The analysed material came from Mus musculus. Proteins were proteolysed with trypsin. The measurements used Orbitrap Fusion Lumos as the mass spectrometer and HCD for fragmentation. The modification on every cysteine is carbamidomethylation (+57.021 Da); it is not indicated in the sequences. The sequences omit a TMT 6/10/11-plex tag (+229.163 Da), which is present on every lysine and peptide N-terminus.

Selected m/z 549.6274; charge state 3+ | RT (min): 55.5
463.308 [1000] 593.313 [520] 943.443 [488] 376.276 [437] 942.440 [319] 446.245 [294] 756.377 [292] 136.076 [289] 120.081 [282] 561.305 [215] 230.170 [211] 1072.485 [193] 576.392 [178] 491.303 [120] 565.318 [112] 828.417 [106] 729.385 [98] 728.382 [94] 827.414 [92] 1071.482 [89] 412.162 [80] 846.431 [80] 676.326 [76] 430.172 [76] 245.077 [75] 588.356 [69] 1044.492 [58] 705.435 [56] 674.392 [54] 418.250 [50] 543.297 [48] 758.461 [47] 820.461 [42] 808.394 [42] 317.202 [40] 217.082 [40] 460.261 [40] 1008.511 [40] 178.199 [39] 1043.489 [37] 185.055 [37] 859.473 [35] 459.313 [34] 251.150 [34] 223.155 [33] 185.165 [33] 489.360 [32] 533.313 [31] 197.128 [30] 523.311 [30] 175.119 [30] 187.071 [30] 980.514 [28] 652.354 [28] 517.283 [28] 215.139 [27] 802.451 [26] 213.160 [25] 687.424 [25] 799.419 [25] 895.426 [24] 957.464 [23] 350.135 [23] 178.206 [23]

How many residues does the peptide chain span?
10 amino acid residues.

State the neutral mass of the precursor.
1645.860 Da, where the mass equals 3 times (m/z − 1.00728).

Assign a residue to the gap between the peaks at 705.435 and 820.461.
The interval measures 115.026 and matches aspartate (D), residue mass 115.027.

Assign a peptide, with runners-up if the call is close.
#1 SEFYADEISK (confident)

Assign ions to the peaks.
y1	376.276
y2	463.308
y3	576.392
y4	705.435
y5	820.461
b1	317.202
b2	446.245
b3	593.313
b4	756.377
b5	827.414
b6	942.440
b7	1071.482
y2-H2O²⁺	223.155
y4-H2O	687.424
y5-H2O	802.451
a2	418.250
a3	565.318
a4	728.382
a5	799.419
a7	1043.489
internal-AD	187.071
internal-DE-CO	217.082
internal-DE	245.077
internal-YAD	350.135
immonium F	120.081
immonium Y	136.076
tag ion	230.170

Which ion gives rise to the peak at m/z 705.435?
The ion at m/z 705.435 is y4, corresponding to the last 4 residues (EISK), charge 1+.

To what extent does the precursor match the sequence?
The calculated m/z is 549.6274, so the error is -0.1 ppm.

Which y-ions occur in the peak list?
y1, y2, y3, y4 and y5.